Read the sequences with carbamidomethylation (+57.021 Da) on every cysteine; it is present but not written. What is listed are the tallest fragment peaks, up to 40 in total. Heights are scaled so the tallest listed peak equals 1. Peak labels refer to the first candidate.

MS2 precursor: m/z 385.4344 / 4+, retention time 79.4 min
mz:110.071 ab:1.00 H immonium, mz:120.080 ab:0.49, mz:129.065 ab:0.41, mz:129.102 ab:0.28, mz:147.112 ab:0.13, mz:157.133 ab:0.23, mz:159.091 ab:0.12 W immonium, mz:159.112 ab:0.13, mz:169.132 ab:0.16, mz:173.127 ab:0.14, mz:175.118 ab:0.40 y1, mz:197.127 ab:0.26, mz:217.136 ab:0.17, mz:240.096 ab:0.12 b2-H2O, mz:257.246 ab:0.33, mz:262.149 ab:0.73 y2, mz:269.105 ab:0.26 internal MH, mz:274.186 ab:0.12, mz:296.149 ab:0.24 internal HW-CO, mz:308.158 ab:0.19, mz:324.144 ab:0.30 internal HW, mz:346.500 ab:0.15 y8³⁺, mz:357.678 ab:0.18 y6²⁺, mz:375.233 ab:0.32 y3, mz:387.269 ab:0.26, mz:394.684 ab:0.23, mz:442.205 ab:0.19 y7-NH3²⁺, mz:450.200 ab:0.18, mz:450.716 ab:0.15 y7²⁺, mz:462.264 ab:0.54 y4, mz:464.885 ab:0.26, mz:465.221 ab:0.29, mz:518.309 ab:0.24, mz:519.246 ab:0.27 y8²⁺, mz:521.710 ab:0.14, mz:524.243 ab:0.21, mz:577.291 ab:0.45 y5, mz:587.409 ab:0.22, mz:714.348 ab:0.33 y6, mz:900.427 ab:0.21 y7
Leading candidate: EQIMHWHDSLSR 0.99
Modified residues: none
Calculated mass: 1537.7096 Da
Intensity explained: 54%
Measured neutral mass: 1537.708 Da

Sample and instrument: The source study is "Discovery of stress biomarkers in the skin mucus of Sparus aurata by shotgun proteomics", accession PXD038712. The sample was prepared from Sparus aurata. Experimental condition: material: skin mucus; treatment: hypoxia. Proteins were digested with trypsin. Measured on Q Exactive.